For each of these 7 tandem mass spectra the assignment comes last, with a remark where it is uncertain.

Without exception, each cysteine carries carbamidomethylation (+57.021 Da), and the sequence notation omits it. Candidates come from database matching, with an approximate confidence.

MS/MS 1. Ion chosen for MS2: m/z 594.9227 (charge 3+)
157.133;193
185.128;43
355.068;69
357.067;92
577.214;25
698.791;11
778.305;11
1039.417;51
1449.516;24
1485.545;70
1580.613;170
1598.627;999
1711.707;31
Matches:
* AISDELDHALNDMTSI plus a calcium ion in place of two protons (+37.947 Da), site not determined [uncertain, 40%]
Peak labels:
| m/z | ion |
|---|---|
| 1598.627 | y14 |
| 157.133 | a2 |
| 1580.613 | y14-H2O |
| 1039.417 | y9 |
| 185.128 | b2 |
| 1711.707 | y15 |
| 698.791 | y12(2+) |

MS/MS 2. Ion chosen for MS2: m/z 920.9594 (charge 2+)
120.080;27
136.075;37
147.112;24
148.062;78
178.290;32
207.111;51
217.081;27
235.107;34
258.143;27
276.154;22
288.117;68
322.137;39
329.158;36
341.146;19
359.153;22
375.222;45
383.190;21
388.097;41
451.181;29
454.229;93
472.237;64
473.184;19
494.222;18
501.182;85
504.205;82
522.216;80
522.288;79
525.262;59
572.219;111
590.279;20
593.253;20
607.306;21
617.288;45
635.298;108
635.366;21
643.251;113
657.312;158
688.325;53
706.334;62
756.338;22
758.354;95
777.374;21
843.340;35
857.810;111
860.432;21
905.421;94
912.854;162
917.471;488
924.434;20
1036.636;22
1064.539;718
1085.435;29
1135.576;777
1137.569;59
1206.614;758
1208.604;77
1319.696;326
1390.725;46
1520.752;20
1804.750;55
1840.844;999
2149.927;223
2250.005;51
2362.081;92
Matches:
* AYSEALAAFGN[-17.0265]GALFVEK [favoured, 70%]
Peak labels:
| m/z | ion |
|---|---|
| 1135.576 | y11 |
| 1206.614 | y12 |
| 1064.539 | y10 |
| 917.471 | y9 |
| 1319.696 | y13 |
| 635.298 | b6 |
| 504.205 | b5-H2O |
| 522.216 | b5 |
| 522.288 | y4 |
| 288.117 | internal-SEA |
| 706.334 | b7 |
| 688.325 | b7-H2O |
| 207.111 | a2 |
| 1390.725 | y14 |
| 617.288 | b6-H2O |
| 375.222 | y3 |
| 322.137 | b3 |
| 136.075 | immonium Y |
| 235.107 | b2 |
| 451.181 | b4 |
| 120.080 | immonium F |
| 258.143 | y2-H2O |
| 217.081 | internal-SE |
| 147.112 | y1 |
| 276.154 | y2 |
| 635.366 | y5 |
| 607.306 | a6 |
| 777.374 | b8 |
| 860.432 | y8 |
| 924.434 | b9 |
| 494.222 | a5 |

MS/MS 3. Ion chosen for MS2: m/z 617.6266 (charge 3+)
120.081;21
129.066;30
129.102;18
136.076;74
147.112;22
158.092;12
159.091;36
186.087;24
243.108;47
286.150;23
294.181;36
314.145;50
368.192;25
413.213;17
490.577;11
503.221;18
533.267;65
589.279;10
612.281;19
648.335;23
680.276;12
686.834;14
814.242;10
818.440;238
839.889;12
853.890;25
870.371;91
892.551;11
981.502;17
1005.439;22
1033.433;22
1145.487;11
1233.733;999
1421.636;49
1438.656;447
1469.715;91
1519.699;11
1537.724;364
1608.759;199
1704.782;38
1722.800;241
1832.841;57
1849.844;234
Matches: not identified

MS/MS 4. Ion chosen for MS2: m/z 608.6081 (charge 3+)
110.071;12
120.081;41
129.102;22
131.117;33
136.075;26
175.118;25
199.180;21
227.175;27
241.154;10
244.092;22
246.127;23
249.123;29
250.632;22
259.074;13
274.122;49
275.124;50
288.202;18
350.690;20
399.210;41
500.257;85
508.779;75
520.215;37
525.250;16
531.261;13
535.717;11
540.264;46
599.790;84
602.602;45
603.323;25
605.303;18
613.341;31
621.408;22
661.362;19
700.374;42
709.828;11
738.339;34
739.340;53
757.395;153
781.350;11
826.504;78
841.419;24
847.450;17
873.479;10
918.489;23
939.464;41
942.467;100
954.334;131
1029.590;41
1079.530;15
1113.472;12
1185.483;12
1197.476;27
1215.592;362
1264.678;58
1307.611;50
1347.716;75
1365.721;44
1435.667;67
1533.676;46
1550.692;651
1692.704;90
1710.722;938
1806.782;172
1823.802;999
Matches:
* ICDQWDNLGSLTHSR and a sodium ion in place of a proton (+21.982 Da), position not fixed by the fragments [probable, 90%]
Peak labels:
| m/z | ion |
|---|---|
| 1823.802 | p |
| 1710.722 | y14 |
| 1550.692 | y13 |
| 757.395 | y7 |
| 954.334 | b7 |
| 1692.704 | y14-H2O |
| 500.257 | y4 |
| 1435.667 | y12 |
| 1307.611 | y11 |
| 274.122 | b2 |
| 1533.676 | y13-NH3 |
| 602.602 | p-H2O(3+) |
| 700.374 | y6 |
| 399.210 | y3 |
| 613.341 | y5 |
| 175.118 | y1 |
| 246.127 | a2 |
| 250.632 | y4(2+) |
| 244.092 | internal-DQ |
| 350.690 | y6(2+) |
| 110.071 | immonium H |
| 709.828 | y12-NH3(2+) |

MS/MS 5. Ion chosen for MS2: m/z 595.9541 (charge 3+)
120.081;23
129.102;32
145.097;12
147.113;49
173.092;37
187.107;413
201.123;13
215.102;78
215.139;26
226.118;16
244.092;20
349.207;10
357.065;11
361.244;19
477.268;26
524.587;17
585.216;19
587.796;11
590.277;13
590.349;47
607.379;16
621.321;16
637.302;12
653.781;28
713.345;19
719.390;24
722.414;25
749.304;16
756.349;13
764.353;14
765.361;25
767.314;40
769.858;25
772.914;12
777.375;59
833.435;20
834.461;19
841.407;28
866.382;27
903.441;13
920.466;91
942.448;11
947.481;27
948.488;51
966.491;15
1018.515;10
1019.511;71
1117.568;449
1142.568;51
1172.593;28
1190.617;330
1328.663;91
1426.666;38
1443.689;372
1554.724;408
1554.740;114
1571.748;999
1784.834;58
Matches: unassigned

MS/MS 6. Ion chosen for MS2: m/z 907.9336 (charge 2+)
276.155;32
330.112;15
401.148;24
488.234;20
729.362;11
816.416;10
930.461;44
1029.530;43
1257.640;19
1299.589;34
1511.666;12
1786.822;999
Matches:
* M[+15.9949]LD[-18.0106]AEDIVNTARPDEK [outside chance, 35%]
Peak labels:
| m/z | ion |
|---|---|
| 930.461 | y8 |
| 1029.530 | y9 |
| 276.155 | y2 |
| 488.234 | y4 |
| 1257.640 | y11 |
| 729.362 | y13(2+) |
| 816.416 | y7 |

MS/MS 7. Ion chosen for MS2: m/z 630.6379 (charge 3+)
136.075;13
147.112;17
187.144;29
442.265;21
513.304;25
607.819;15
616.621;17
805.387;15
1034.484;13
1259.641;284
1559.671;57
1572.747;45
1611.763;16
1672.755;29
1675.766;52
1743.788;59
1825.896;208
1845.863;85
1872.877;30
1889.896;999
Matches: none found

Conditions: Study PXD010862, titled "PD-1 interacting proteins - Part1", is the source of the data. Taxonomy: Mus musculus. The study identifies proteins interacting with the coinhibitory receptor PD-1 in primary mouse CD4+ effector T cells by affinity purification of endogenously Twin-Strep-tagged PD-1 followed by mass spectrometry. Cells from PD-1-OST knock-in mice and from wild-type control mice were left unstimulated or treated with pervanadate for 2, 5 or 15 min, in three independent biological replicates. Short-term expanded CD4+ T cells were lysed in n-dodecyl-β-maltoside buffer. Affinity purification was on Strep-Tactin beads with D-biotin elution, then tryptic digestion. Analysis was on an Orbitrap Fusion Lumos using DDA HCD for the spectral library and SWATH-MS for quantification. Proteins were digested with trypsin. Instrument: Orbitrap Fusion Lumos. The peak lists were processed by MaxQuant, which moves fragments of known charge to their 1+ m/z.